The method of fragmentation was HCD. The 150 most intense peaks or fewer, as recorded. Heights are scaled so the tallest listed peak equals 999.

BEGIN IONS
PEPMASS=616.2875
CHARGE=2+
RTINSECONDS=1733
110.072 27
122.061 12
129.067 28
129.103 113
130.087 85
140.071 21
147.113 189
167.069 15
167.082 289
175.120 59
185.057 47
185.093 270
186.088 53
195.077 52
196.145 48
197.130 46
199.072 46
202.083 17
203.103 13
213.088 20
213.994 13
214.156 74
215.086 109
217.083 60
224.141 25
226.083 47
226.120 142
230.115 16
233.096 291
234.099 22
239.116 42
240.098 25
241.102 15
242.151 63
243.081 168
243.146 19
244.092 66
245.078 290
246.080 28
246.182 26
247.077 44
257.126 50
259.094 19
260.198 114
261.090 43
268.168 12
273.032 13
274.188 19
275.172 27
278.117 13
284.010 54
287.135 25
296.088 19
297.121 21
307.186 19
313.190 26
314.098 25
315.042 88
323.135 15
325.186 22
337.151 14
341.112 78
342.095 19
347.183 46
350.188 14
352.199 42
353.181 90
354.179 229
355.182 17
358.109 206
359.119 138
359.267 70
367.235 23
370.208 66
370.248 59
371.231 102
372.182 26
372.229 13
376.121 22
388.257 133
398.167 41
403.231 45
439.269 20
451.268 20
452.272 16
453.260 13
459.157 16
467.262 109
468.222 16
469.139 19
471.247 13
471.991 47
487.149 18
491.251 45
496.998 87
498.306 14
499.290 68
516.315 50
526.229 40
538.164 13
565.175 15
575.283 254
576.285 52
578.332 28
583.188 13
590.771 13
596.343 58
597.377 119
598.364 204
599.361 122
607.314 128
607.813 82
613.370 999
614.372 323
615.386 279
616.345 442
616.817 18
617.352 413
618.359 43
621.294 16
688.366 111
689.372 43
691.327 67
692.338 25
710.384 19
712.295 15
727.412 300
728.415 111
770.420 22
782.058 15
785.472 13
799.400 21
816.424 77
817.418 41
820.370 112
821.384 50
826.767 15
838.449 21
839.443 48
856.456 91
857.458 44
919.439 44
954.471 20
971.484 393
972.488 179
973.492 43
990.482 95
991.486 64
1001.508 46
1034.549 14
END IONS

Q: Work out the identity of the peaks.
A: 147.113: y1 +K; 260.198: y2 +L; 388.257: y3 +Q; 516.315: y4 +Q; 613.370: y5 +P; 307.186: y5++; 727.412: y6 +N; 856.456: y7 +E; 971.484: y8 +D; 261.090: b2 +EM; 376.121: b3 +D; 129.103: y1-H2O; 130.087: y1-NH3; 370.248: y3-H2O; 371.231: y3-NH3; 498.306: y4-H2O; 499.290: y4-NH3; 596.343: y5-NH3; 710.384: y6-NH3; 838.449: y7-H2O; 243.081: b2-H2O; 358.109: b3-H2O; 487.149: b4-H2O; 233.096: a2; 341.112: int(DEN-H2O); 354.179: int(PQQ); 359.119: int(DEN); 370.208: int(QQL); 467.262: int(PQQL); 468.222: int(NPQQ); 234.099: a2 isotope; 355.182: int(PQQ) isotope; 614.372: y5 isotope; 728.415: y6 isotope; 857.458: y7 isotope; 972.488: y8 isotope; 973.492: y8 2nd isotope

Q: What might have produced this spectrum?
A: EMDENPQQLK [high, 99%]

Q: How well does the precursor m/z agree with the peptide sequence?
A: The calculated m/z comes out at 616.2848, for an error of +4.4 ppm.